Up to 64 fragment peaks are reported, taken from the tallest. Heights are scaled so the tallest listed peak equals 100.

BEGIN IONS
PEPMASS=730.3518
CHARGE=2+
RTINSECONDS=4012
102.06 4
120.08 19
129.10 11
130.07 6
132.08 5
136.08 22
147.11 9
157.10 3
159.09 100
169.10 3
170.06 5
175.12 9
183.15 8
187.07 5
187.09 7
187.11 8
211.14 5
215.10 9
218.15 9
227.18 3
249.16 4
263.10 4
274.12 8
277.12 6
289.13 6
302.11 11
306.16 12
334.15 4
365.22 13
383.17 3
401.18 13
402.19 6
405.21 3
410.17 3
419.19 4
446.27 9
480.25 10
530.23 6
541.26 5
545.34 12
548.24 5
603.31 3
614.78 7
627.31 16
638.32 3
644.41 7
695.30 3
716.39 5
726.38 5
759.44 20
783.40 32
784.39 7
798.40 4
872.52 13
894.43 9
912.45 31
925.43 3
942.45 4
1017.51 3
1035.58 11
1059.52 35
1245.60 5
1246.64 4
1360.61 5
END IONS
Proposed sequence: VDWFEGVFDFAK (prob. 0.99)
Molecular formula: C72H94N14O19
Calculated mass: 1458.6820 Da
Error: +4.8 ppm
Share of listed intensity explained: 63%
Cleavages seen: 11 of 11
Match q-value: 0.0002
Protein match: 3-dehydroquinate dehydratase (aroD, B0MDV6)
Location: 49-60
Organism: Anaerostipes caccae
Precursor neutral mass: 1458.689 Da
Residues the ladder does not order: none
Peak annotations: y1 = 147.11; y2 = 218.15; y3 = 365.22; y4 = 480.25; y5 = 627.31; y6 = 726.38; y7 = 783.40; y8 = 912.45; y9 = 1059.52; y10 = 1245.60; y11 = 1360.61; b2 = 215.10; b3 = 401.18; y1-H2O = 129.10; y8-H2O = 894.43; y10-NH3 2+ = 614.78; b3-H2O = 383.17; a2 = 187.11; GV internal = 157.10; EG internal = 187.07; FD internal = 263.10; DW-CO internal = 274.12; FE internal = 277.12; DW internal = 302.11; FDF internal = 410.17; GVFD internal = 419.19; imm(E) = 102.06; imm(F) = 120.08; imm(W) = 159.09

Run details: Organisms in this study: Anaerostipes caccae and Pseudoramibacter alactolyticus. Digestion of the proteins employed trypsin. Precursors were fragmented using HCD; instrument: Q Exactive.